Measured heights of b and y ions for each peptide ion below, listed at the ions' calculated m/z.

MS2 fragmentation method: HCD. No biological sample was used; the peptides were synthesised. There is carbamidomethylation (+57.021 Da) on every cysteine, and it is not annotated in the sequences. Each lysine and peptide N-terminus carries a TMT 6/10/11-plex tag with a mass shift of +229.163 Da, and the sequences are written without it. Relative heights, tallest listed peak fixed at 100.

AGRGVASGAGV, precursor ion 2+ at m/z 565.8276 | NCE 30
-----
118.086 / 10 [y1]
175.108 / 44 [y2]
246.145 / 9 [y3]
301.207 / 12 [b1]
303.166 / 8 [y4]
335.714 / 7 [b5(2+)]
371.232 / 16 [b6(2+)]
390.198 / 13 [y5]
414.748 / 16 [b7(2+)]
443.259 / 29 [b8(2+)]
461.235 / 8 [y6]
478.777 / 90 [b9(2+)]
507.288 / 100 [b10(2+)]
514.330 / 7 [b3]
741.457 / 6 [b6]
828.489 / 4 [b7]
830.448 / 11 [y10]
885.510 / 5 [b8]
956.547 / 19 [b9]
1013.569 / 7 [b10]
-----

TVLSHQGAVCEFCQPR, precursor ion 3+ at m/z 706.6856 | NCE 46
-----
175.119 / 28 [y1]
272.172 / 24 [y2]
331.218 / 65 [b1]
384.234 / 9 [b5(2+)]
400.230 / 5 [y3]
430.286 / 98 [b2]
448.264 / 15 [b6(2+)]
476.774 / 18 [b7(2+)]
512.293 / 6 [b8(2+)]
543.370 / 95 [b3]
560.261 / 9 [y4]
630.402 / 100 [b4]
707.329 / 19 [y5]
767.461 / 11 [b5]
836.372 / 7 [y6]
996.403 / 14 [y7]
1095.471 / 5 [y8]
1166.508 / 2 [y9]
1223.530 / 8 [y10]
1351.588 / 2 [y11]
-----

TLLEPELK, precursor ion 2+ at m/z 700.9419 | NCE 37
-----
331.218 / 37 [b1]
376.276 / 37 [y1]
444.302 / 41 [b2]
489.360 / 25 [y2]
557.386 / 32 [b3]
618.402 / 3 [y3]
686.429 / 64 [b4]
715.455 / 100 [y4]
844.498 / 16 [y5]
912.524 / 9 [b6]
957.582 / 11 [y6]
1025.608 / 4 [b7]
1070.666 / 10 [y7]
-----

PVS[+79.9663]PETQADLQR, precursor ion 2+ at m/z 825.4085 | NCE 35
-----
175.119 / 54 [y1]
303.178 / 7 [y2]
416.262 / 100 [y3]
426.291 / 37 [b2]
531.289 / 6 [y4]
602.326 / 4 [y5]
730.384 / 5 [y6]
831.432 / 25 [y7]
1057.527 / 84 [y9]
-----

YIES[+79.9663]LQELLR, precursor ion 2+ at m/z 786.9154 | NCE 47
-----
175.119 / 100 [y1]
288.203 / 13 [y2]
386.240 / 8 [y6(2+)]
393.234 / 90 [b1]
401.287 / 33 [y3]
506.318 / 39 [b2]
530.330 / 8 [y4]
635.360 / 32 [b3]
658.388 / 7 [y5]
771.472 / 12 [y6]
-----

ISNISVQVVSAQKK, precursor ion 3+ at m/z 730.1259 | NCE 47
-----
343.254 / 59 [b1]
376.276 / 39 [y1]
430.286 / 38 [b2]
431.300 / 7 [y3(2+)]
466.818 / 2 [y4(2+)]
510.334 / 4 [y5(2+)]
544.329 / 100 [b3]
559.869 / 1 [y6(2+)]
657.413 / 36 [b4]
733.534 / 10 [y2]
744.445 / 46 [b5]
843.514 / 12 [b6]
932.629 / 4 [y4]
971.572 / 14 [b7]
1019.661 / 8 [y5]
1070.641 / 3 [b8]
1118.730 / 5 [y6]
1217.798 / 1 [y7]
-----

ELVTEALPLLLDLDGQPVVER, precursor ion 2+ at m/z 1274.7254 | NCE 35
-----
175.119 / 12 [y1]
304.162 / 3 [y2]
359.213 / 33 [b1]
403.230 / 3 [y3]
472.297 / 46 [b2]
571.365 / 49 [b3]
599.351 / 16 [y5]
672.413 / 22 [b4]
727.410 / 2 [y6]
784.431 / 96 [y7]
801.456 / 55 [b5]
872.493 / 100 [b6]
899.458 / 6 [y8]
985.577 / 87 [b7]
1012.542 / 44 [y9]
1082.630 / 3 [b8]
1127.569 / 12 [y10]
1195.714 / 9 [b9]
1240.653 / 12 [y11]
1308.798 / 6 [b10]
1353.737 / 9 [y12]
1421.882 / 3 [b11]
1466.821 / 5 [y13]
1536.909 / 5 [b12]
1563.874 / 89 [y14]
1676.958 / 15 [y15]
1747.995 / 15 [y16]
1765.020 / 6 [b14]
1877.038 / 7 [y17]
1950.100 / 2 [b16]
1978.086 / 15 [y18]
-----

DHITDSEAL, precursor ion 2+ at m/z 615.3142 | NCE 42
-----
132.102 / 15 [y1]
203.139 / 8 [y2]
345.197 / 27 [b1]
348.698 / 18 [b4(2+)]
406.211 / 27 [b5(2+)]
449.727 / 15 [b6(2+)]
482.256 / 100 [b2]
595.340 / 21 [b3]
696.388 / 5 [b4]
811.415 / 12 [b5]
898.447 / 5 [b6]
-----

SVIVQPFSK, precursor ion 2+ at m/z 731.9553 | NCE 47
-----
317.202 / 92 [b1]
376.276 / 20 [y1]
416.271 / 100 [b2]
463.308 / 20 [y2]
529.355 / 70 [b3]
610.376 / 10 [y3]
628.423 / 24 [b4]
707.429 / 30 [y4]
756.482 / 7 [b5]
835.488 / 2 [y5]
-----

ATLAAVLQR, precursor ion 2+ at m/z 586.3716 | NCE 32
-----
175.119 / 1 [y1]
301.207 / 1 [b1]
303.178 / 1 [y2]
402.255 / 1 [b2]
416.262 / 1 [y3]
515.339 / 1 [b3]
586.367 / 100 [y5]
657.404 / 3 [y6]
756.482 / 3 [b6]
770.488 / 1 [y7]
869.566 / 1 [b7]
871.536 / 1 [y8]
997.624 / 1 [b8]
-----